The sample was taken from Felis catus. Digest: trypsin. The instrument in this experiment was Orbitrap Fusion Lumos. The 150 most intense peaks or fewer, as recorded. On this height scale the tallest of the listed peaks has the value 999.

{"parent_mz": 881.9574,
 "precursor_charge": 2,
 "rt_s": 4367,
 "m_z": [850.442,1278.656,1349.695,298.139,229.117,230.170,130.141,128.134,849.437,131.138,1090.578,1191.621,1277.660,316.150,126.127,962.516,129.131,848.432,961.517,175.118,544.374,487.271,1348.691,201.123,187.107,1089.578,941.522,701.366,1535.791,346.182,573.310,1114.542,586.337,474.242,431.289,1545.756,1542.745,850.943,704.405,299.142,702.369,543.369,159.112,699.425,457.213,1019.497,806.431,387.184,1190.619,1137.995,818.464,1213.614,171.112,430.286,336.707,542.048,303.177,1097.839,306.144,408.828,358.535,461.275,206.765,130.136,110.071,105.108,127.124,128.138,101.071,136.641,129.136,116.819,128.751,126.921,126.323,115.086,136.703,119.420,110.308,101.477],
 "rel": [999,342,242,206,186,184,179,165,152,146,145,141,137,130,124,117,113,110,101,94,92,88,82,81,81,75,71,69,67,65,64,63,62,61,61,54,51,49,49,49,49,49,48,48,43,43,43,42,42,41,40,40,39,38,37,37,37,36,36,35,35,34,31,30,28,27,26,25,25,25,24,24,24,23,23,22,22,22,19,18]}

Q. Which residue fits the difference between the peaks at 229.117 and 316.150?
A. A difference of 87.033 is observed; it matches serine (S), residue mass 87.032.

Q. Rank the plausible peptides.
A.
#1 VESVASTQLFQVQGNR 0.99

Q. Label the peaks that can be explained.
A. b(3)-18 (298.139), b(2) (229.117), tag reporter (130.141), tag reporter (128.134), tag reporter (131.138), y(11) (1277.660), b(3) (316.150), tag reporter (126.127), y(8) 13C (962.516), tag reporter (129.131), y(7) (848.432), y(8) (961.517), y(1) (175.118), y(12) (1348.691), a(2) (201.123), y(9) (1089.578), y(6) (701.366), y(3) (346.182), y(5) (573.310), y(4) (474.242), b(3)-18 13C (299.142), y(6) 13C (702.369), y(4)-17 (457.213), internal ESVA (387.184), tag reporter (130.136), tag reporter (127.124), tag reporter (128.138), Imm-Q (101.071), tag reporter (129.136)

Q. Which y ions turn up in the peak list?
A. y1, y3, y4, y5, y6, y7, y8, y9, y11 and y12.

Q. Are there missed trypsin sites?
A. There are none.